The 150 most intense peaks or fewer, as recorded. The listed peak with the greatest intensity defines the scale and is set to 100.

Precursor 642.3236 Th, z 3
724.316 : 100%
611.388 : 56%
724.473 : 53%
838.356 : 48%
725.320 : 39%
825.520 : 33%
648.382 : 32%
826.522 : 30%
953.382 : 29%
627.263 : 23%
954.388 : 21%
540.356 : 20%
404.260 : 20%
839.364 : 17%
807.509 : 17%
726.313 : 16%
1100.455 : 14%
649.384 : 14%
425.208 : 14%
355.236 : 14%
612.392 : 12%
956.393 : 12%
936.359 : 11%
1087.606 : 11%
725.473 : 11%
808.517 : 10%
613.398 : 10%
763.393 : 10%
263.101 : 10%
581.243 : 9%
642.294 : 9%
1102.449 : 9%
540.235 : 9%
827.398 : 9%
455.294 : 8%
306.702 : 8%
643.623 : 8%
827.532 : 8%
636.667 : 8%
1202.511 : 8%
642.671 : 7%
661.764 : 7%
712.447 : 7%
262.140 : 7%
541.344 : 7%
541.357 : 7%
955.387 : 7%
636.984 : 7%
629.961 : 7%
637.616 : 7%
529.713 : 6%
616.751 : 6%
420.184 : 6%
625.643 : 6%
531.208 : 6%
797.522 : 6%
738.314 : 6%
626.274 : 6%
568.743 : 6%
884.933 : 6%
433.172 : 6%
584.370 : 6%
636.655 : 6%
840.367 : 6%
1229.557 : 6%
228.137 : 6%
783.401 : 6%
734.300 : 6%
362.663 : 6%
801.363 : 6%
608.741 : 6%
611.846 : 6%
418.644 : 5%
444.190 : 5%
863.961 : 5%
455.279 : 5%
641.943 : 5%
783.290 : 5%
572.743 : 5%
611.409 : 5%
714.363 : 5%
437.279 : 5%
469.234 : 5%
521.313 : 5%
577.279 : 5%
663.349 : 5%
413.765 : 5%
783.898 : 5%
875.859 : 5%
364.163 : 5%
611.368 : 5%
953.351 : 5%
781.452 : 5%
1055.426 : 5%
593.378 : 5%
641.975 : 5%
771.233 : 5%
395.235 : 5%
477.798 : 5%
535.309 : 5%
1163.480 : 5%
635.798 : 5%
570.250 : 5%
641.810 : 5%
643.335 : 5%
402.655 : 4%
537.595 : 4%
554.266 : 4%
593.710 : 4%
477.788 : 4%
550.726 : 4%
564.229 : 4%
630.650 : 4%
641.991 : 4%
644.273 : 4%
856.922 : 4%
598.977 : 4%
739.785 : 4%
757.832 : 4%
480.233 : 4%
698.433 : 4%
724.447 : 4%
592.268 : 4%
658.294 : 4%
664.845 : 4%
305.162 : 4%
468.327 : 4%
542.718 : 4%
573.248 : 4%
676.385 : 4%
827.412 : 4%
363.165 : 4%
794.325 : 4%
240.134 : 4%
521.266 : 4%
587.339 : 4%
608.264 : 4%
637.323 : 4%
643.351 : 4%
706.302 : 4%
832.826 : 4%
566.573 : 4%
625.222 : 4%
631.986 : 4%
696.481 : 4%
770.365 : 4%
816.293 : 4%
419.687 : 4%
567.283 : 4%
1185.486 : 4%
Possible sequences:
1. KQGLLALTFDNPSDYDK (very high)
Elemental formula: C86H133N21O29
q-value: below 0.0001
Observed mass: 1923.949 Da
Order not fixed by the main ion series: K1-L5, D16-K17
Fragment assignments:
* 240.13 = b2-17
* 262.14 = y2
* 263.10 = internal FD
* 355.24 = internal GLLA
* 362.66 = y6^2
* 363.17 = y6^2 iso1
* 404.26 = b8-18^2
* 419.69 = y7^2
* 425.21 = y3
* 477.79 = b9-18^2
* 535.31 = b10-18^2
* 540.24 = y4
* 540.36 = b5
* 541.36 = b5 iso1
* 550.73 = y9^2
* 593.38 = b6-18
* 611.39 = b6
* 612.39 = b6 iso1
* 613.40 = b6 iso2
* 627.26 = y5
* 636.66 = parent-17^3
* 636.98 = parent-17^3 iso1
* 637.32 = parent-17^3 iso2
* 696.48 = a7
* 706.30 = y6-18
* 724.32 = y6
* 724.47 = b7
* 725.32 = y6 iso1
* 725.47 = b7 iso1
* 797.52 = a8
* 807.51 = b8-18
* 808.52 = b8-18 iso1
* 825.52 = b8
* 826.52 = b8 iso1
* 827.53 = b8 iso2
* 838.36 = y7
* 839.36 = y7 iso1
* 840.37 = y7 iso2
* 936.36 = y8-17
* 953.38 = y8
* 954.39 = y8 iso1
* 955.39 = y8 iso2
* 1087.61 = b10
* 1100.46 = y9

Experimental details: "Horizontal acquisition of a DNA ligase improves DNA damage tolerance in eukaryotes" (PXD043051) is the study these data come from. The specimen is from Adineta vaga. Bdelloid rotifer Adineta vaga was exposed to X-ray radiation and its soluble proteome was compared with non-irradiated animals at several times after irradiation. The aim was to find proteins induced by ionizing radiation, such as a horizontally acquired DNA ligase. Recorded for this sample: material: whole animal soluble protein extract. Digestion enzyme: trypsin. Tandem mass spectra were obtained on timsTOF Pro.